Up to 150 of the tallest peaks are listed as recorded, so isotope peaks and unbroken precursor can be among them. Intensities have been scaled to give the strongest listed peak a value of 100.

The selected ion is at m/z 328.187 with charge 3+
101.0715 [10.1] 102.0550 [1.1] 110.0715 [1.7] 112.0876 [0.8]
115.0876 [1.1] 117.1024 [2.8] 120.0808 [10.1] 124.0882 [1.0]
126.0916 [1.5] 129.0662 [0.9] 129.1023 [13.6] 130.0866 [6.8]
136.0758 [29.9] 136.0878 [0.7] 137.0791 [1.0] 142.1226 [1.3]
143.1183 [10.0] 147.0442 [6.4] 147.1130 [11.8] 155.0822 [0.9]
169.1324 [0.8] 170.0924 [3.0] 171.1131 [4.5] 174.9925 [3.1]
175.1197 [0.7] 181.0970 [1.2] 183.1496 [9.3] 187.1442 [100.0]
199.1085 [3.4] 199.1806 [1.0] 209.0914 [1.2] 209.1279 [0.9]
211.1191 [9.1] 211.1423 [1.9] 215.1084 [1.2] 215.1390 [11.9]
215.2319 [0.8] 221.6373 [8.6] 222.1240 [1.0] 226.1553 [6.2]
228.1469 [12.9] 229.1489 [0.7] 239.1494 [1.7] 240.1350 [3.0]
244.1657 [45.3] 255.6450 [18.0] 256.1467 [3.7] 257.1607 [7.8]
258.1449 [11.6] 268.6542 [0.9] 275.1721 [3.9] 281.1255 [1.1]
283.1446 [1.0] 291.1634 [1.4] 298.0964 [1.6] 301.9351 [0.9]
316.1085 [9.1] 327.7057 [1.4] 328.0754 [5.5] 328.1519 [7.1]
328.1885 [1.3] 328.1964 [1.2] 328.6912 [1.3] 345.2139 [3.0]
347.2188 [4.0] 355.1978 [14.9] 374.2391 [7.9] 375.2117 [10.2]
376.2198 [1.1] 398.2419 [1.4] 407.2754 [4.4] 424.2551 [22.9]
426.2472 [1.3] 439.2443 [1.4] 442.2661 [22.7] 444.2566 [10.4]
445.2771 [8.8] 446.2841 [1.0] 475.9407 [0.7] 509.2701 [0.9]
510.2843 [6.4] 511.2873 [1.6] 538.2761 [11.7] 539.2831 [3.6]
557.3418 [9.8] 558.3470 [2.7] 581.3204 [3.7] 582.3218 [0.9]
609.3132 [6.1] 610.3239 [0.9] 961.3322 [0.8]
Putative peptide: ARFYAVQK
Match confidence: almost certain, 99%
Other contenders: nothing close
PTMs: none
Molecular formula: C46H71N13O11
Calculated mass: 981.5396 Da
Bond coverage: 6 of 7
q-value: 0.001
Species: Mus musculus
Precursor neutral mass: 981.539 Da
Order not shown by the fragments: A1-R2
Explained peaks:
- 136.0758: imm. Y
- 129.1023: y1-H2O
- 228.1469: b2
- 147.1130: y1
- 538.2761: b4
- 258.1449: y2-NH3
- 375.2117: b3
- 101.0715: imm. Q
- 120.0808: imm. F
- 211.1191: b2-NH3
- 445.2771: y4
- 374.2391: y3
- 257.1607: y2-H2O
- 130.0866: y1-NH3
- 510.2843: a4
- 609.3132: b5
- 347.2188: a3
- 275.1721: y2
- 581.3204: a5
- 539.2831: b4 isotope
- 511.2873: a4 isotope
- 328.1885: parent^3
- 137.0791: imm. Y isotope
- 446.2841: y4 isotope
- 582.3218: a5 isotope
- 112.0876: imm. R-NH3
- 229.1489: b2 isotope

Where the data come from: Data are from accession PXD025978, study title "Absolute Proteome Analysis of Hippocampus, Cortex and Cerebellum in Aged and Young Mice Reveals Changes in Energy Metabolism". Species: Mus musculus. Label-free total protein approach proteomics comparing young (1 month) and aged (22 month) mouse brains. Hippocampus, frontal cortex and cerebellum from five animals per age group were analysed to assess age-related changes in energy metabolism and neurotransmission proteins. Sample details: strain: C57BL/10J; extract: SDS lysate, MED FASP LysC and trypsin digest. Enzymatic digestion was performed using trypsin. Precursors were fragmented using HCD; instrument: Q Exactive HF.